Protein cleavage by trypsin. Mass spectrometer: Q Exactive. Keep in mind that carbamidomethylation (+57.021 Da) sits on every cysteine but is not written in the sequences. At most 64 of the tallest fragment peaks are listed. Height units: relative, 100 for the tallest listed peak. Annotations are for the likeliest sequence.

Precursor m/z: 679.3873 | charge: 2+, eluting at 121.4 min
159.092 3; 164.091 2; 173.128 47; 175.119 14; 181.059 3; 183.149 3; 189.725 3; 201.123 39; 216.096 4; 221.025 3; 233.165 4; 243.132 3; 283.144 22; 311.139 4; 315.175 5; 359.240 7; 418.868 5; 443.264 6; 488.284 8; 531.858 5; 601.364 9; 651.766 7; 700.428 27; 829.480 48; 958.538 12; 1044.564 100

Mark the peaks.
ion	m/z
y_1 +R	175.119
y_3 +AL	359.240
y_4 +E	488.284
y_5 +L	601.364
y_6 +V	700.428
y_7 +E	829.480
y_9 +SQ	1044.564
b_2 +SL	201.123
a_2	173.128
int. SQ	216.096
int. LE	243.132

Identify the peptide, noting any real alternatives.
* SLISQEVLEALR, probability 0.99